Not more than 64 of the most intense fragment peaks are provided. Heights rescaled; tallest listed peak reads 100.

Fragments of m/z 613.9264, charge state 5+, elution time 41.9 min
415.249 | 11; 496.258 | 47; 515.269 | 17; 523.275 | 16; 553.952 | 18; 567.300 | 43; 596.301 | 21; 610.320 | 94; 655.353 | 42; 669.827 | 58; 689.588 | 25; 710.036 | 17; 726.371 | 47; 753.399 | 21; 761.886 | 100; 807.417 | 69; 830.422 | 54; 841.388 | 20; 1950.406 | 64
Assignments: {"y13^2": 761.886, "p-18^5": 610.320, "y20^3": 807.417, "y11^2": 669.827, "y14^2": 830.422, "y8^2": 496.258, "y12^2": 726.371, "y10^2": 596.301, "y14^3": 553.952, "b5-18": 515.269, "y18^3": 710.036}
Assignment: QALGYIYEKQIVHALFAEVPDRYGER
Match probability: 90%
Not ruled out: none in contention
Modifications: none; Formula: C141H213N37O40; Mass error: +6.0 ppm; Matched intensity: 69%; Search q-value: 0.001

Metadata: Derived from Arabidopsis thaliana. In vivo substrate trapping of the chloroplast chaperone CLPC1 in Arabidopsis thaliana. Rosette leaf extracts from plants expressing STREPII-tagged CLPC1 wild type or a Walker B trap mutant were affinity purified and analysed by gel-slice LC-MS/MS to find enriched interactors. Cleaved with trypsin. The instrument used was Q Exactive.